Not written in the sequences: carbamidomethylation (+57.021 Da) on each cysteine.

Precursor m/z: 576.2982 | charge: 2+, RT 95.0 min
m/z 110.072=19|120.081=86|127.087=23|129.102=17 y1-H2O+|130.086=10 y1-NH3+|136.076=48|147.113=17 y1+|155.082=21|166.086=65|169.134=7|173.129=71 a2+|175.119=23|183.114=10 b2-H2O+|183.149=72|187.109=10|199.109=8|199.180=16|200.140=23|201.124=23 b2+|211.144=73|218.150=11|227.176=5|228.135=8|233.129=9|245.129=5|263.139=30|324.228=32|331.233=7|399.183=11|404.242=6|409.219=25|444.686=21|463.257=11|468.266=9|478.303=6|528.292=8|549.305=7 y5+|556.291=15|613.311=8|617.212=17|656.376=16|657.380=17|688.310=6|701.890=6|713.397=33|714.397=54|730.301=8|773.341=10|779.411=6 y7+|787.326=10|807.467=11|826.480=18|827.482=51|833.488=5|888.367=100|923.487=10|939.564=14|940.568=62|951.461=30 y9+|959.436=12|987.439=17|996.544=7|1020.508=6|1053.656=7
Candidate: SLGDMVMATVK, probability 0.55
Neutral mass: 1150.582 Da

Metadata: Protein digestion was performed with trypsin. Precursors were fragmented using HCD.